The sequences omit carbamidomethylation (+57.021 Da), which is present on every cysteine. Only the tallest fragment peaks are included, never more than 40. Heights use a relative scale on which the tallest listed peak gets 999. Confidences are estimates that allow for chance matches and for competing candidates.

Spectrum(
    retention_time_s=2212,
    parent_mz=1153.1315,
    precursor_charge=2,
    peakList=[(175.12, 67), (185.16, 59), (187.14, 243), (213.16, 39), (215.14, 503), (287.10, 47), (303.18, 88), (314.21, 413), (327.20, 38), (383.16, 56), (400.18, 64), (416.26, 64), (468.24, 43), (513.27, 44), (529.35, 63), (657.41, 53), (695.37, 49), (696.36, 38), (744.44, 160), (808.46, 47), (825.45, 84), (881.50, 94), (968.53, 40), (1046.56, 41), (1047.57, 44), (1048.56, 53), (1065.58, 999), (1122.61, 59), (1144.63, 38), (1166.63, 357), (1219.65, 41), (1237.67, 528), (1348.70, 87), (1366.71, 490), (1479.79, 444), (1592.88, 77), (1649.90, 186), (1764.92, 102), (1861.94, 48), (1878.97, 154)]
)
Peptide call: TIVINN[Deamidated]GLLEATPSHSQLIQR
How sure: 0.98
Not ruled out: none
PTMs: deamidation on N6; Calculated monoisotopic mass: 2304.2438 Da; Matched intensity: 97%; Bonds covered: 19 of 20; Organism: Flavobacterium johnsoniae; Observed mass: 2304.248 Da
Annotated peaks: 1065.58 [y9+], 1237.67 [y11+], 215.14 [b2+], 1366.71 [y12+], 1479.79 [y13+], 314.21 [b3+], 1166.63 [y10+], 187.14 [a2+], 1649.90 [y15+], 744.44 [y6+], 1878.97 [y17+], 1764.92 [y16+], 881.50 [y7+], 303.18 [y2+], 1348.70 [y12-H2O+], 825.45 [y15++], 1592.88 [y14+], 175.12 [y1+], 400.18 [internal INN[Deamidated]G], 416.26 [y3+], 529.35 [y4+], 185.16 [internal IV-CO], 1122.61 [b11-NH3+], 1048.56 [y9-NH3+], 657.41 [y5+], 695.37 [b7-H2O+], 1861.94 [y17-NH3+], 808.46 [b8-H2O+], 287.10 [internal NN[Deamidated]G], 1047.57 [y9-H2O+], 1219.65 [y11-H2O+], 968.53 [y8+], 213.16 [internal IV], 327.20 [internal VIN], 1144.63 [precursor-NH3++], 696.36 [b7-NH3+]

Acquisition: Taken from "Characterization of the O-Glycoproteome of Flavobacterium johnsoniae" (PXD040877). Sample species: Flavobacterium johnsoniae UW101. Sample details: strain: UW101; extract: SDS-PAGE gel bands, trypsin digest. Digestion protease: trypsin. Instrument used: Orbitrap Fusion Lumos.